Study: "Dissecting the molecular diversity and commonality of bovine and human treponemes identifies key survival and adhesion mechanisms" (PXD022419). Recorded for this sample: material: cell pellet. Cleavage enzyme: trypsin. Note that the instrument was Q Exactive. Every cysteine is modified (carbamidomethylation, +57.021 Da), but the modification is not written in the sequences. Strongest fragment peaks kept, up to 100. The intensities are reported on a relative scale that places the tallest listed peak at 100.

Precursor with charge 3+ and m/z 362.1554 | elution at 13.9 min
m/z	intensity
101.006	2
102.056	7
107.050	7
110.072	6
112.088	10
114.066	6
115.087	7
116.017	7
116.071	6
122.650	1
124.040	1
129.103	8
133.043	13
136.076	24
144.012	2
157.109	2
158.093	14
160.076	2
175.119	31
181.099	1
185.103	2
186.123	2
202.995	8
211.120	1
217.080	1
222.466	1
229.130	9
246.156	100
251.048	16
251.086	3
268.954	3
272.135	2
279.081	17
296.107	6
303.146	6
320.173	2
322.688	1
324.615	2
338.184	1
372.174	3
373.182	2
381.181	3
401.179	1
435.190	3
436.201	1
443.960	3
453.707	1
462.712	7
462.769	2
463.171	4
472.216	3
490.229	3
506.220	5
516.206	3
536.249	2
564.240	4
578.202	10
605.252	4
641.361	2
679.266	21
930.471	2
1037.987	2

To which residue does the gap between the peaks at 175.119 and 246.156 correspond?
Taking the difference yields 71.037, in agreement with alanine (A), residue mass 71.037.

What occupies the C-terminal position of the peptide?
Arginine, symbol R.

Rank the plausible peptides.
1. CYRDEDAR [near certain]

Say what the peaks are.
175.119 y1; 246.156 y2; 490.229 y4; 605.252 y5; 381.181 y6 2+; 462.712 y7 2+; 157.109 y1-H2O; 158.093 y1-NH3; 229.130 y2-NH3; 472.216 y4-H2O; 372.174 y6-H2O 2+; 453.707 y7-H2O 2+; 463.171 b3-NH3; 578.202 b4-NH3; 133.043 a1; 296.107 a2; 272.135 RD internal; 320.173 YR internal; 401.179 RDE internal; 516.206 RDED internal; 564.240 YRDE internal; 102.056 E immonium; 112.088 R-NH3 immonium; 136.076 Y immonium

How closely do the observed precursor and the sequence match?
Referenced to the computed m/z of 362.1541, the error is +3.7 ppm.

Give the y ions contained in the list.
y1, y2, y4, y5, y6 and y7.